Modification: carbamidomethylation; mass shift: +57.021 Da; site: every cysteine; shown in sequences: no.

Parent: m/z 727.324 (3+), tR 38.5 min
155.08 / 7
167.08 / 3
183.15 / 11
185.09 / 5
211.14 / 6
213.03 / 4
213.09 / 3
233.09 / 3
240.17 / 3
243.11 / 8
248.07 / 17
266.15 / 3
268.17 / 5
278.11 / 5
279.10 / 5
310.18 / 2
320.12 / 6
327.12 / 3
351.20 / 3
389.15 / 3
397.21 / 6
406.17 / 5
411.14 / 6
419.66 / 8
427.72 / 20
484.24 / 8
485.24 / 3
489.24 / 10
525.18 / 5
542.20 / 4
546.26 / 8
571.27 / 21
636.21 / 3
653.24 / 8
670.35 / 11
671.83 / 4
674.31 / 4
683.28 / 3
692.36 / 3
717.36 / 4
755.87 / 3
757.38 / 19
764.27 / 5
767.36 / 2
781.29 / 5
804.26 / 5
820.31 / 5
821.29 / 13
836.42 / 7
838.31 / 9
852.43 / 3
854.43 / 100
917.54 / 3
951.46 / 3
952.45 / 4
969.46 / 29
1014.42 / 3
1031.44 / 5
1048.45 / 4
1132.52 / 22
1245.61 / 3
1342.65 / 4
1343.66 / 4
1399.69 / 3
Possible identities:
1. SCYNQQGPLYDPSVSSSYK, probability 99%
Backbone bonds with an ion: 16 of 18
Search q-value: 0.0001
Neutral mass: 2178.950 Da
Peaks accounted for:
| m/z | ion |
|---|---|
| 155.08 | internal GP |
| 167.08 | internal PS-H2O |
| 183.15 | internal PL-CO |
| 185.09 | internal PS |
| 211.14 | internal PL |
| 213.09 | internal DP |
| 243.11 | internal NQ |
| 248.07 | b_2 |
| 268.17 | internal GPL |
| 278.11 | internal YN |
| 279.10 | internal YD |
| 310.18 | y_2 |
| 397.21 | y_3 |
| 406.17 | internal YNQ |
| 411.14 | b_3 |
| 427.72 | y_8++ |
| 484.24 | y_4 |
| 485.24 | y_9++ |
| 489.24 | internal PLYD |
| 525.18 | b_4 |
| 571.27 | y_5 |
| 636.21 | b_5-NH3 |
| 653.24 | b_5 |
| 670.35 | y_6 |
| 671.83 | y_12++ |
| 755.87 | y_14-NH3++ |
| 757.38 | y_7 |
| 764.27 | b_6-NH3 |
| 781.29 | b_6 |
| 820.31 | b_7-H2O |
| 821.29 | b_7-NH3 |
| 836.42 | y_8-H2O |
| 838.31 | b_7 |
| 854.43 | y_8 |
| 951.46 | y_9-H2O |
| 969.46 | y_9 |
| 1031.44 | b_9-NH3 |
| 1048.45 | b_9 |
| 1132.52 | y_10 |
| 1245.61 | y_11 |
| 1342.65 | y_12 |
| 1343.66 | y_12 isotope |
| 1399.69 | y_13 |

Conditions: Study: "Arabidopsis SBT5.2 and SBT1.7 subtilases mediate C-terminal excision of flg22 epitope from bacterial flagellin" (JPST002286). Digest: trypsin. Fragmentation was carried out by HCD, with Q Exactive as the instrument.